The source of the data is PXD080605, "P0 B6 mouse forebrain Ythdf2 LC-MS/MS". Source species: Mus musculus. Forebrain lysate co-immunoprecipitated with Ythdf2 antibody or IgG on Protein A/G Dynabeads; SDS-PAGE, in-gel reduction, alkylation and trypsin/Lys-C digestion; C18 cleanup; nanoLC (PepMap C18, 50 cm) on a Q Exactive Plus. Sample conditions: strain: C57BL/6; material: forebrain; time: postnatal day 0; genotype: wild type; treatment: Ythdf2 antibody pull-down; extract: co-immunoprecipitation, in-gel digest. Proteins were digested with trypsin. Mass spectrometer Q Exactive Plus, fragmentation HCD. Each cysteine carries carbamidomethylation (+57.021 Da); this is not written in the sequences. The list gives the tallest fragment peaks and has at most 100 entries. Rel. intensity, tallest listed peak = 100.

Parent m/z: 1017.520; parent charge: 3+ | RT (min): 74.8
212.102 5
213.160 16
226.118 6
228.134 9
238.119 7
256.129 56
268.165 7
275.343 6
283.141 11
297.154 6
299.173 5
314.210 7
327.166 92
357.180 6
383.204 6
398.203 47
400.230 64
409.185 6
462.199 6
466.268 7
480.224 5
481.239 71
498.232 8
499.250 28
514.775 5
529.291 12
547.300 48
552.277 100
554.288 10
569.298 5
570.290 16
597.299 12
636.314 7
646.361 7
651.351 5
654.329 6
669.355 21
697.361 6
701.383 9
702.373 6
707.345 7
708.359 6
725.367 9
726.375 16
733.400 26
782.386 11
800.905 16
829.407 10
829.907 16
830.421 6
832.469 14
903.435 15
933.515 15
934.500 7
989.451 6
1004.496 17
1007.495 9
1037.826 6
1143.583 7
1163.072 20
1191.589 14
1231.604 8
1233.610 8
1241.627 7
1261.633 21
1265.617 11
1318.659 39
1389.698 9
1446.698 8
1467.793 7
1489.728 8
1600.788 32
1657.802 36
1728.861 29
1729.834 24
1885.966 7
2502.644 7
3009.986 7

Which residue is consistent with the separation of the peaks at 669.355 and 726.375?
Spacing 57.020 -> glycine (G), residue mass 57.021.

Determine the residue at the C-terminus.
Arginine, written R.

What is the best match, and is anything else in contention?
1) (ac)-AAAAATAVGPGAGSAGVAGPGGAGPCATVSVFPGAR, high

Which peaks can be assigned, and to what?
212.102 int. GPG | 226.118 int. PGA | 228.134 a3 | 238.119 b3-H2O | 256.129 b3 | 283.141 int. GPGA | 299.173 a4 | 327.166 b4 | 383.204 y4-NH3 | 398.203 b5 | 400.230 y4 | 481.239 b6-H2O | 499.250 b6 | 547.300 y5 | 552.277 b7-H2O | 570.290 b7 | 646.361 y6 | 651.351 b8-H2O | 669.355 b8 | 708.359 b9-H2O | 726.375 b9 | 733.400 y7 | 800.905 y17²⁺ | 829.407 y18²⁺ | 829.907 y18²⁺ iso1 | 832.469 y8 | 933.515 y9 | 1163.072 y27²⁺ | 1191.589 y28²⁺ | 1261.633 y12 | 1318.659 y13 | 1389.698 y14 | 1446.698 y15 | 1600.788 y17 | 1657.802 y18 | 1728.861 y19

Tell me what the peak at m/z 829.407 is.
The signal at m/z 829.407 is annotated y18²⁺: the last 18 residues (GPGGAGPCATVSVFPGAR), charge 2+.

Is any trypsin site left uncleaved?
None.

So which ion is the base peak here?
m/z 552.277 is due to b7-H2O, that is, the first 7 residues (AAAAATA), charge 1+ after loss of water.